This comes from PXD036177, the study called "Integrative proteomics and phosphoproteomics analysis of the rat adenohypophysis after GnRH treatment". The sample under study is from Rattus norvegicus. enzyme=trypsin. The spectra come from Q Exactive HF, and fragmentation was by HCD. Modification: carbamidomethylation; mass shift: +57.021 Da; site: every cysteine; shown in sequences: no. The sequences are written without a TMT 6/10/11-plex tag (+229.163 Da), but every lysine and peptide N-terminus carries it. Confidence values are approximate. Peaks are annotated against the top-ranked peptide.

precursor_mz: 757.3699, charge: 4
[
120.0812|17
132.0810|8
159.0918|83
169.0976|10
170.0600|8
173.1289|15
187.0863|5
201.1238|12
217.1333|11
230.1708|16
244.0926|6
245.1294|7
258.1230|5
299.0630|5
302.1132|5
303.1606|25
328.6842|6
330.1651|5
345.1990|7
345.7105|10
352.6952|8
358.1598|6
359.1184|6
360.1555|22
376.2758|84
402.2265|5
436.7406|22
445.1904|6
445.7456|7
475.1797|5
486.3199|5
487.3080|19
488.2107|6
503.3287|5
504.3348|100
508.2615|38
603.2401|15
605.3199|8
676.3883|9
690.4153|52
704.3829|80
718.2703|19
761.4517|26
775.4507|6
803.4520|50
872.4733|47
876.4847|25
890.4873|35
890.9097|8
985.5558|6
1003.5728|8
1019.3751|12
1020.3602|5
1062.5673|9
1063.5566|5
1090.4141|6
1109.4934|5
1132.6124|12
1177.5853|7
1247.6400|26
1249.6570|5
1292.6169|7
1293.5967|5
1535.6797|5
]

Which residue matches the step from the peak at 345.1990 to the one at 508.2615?
The residue matching the gap of 163.0625 is tyrosine (Y), residue mass 163.0633.

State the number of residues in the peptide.
21 amino acid residues.

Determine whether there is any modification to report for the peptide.
No, none to report.

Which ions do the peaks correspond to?
376.2758 = y1 +K, 504.3348 = y2 +Q, 690.4153 = y3 +W, 345.7105 = y3(2+), 761.4517 = y4 +A, 876.4847 = y5 +D, 1062.5673 = y6 +W, 1177.5853 = y7 +D, 1292.6169 = y8 +D, 1535.6797 = y10 +DQ, 345.1990 = b1 +D, 508.2615 = b2 +Y, 605.3199 = b3 +P, 704.3829 = b4 +V, 803.4520 = b5 +V, 890.4873 = b6 +S, 1003.5728 = b7 +I, 1132.6124 = b8 +E, 1247.6400 = b9 +D, 487.3080 = y2-NH3, 872.4733 = b6-H2O, 985.5558 = b7-H2O, 676.3883 = a4, 173.1289 = int(SI-CO), 201.1238 = int(SI), 217.1333 = int(PF-CO), 244.0926 = int(DQ), 245.1294 = int(PF), 258.1230 = int(AW), 302.1132 = int(DW), 330.1651 = int(SIE), 358.1598 = int(IED), 359.1184 = int(DQD), 360.1555 = int(DPF), 445.1904 = int(SIED), 603.2401 = int(PFDQD), 718.2703 = int(PFDQDD), 120.0812 = imm F, 159.0918 = imm W, 230.1708 = cleaved tag

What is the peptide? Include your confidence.
DYPVVSIEDPFDQDDWDAWQK (prob. 0.99)

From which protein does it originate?
Alpha-enolase (Eno1, P04764), residues 286 to 306 (shared; other genes: 2).